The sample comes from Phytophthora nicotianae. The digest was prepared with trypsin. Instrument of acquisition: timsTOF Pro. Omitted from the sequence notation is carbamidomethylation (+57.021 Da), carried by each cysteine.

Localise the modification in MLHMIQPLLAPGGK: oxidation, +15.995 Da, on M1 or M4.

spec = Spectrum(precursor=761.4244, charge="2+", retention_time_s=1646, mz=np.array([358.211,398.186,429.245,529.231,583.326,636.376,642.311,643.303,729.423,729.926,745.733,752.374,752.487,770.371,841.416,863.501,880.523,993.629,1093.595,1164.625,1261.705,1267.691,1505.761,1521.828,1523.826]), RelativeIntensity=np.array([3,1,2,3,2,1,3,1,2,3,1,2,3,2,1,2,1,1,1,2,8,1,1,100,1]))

The ions b3 at 398.186 and y12 at 1261.705 fit M1 and not M4. M[Oxidation]LHMIQPLLAPGGK, with M1 as the site.

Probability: 0.99
Fragment ions: 358.211 -> y4, 398.186 -> b3, 429.245 -> y5, 529.231 -> b4, 642.311 -> b5, 729.423 -> p-CH4SO++, 770.371 -> b6, 863.501 -> y9-NH3, 880.523 -> y9, 1093.595 -> b9, 1164.625 -> b10, 1261.705 -> y12, 1521.828 -> p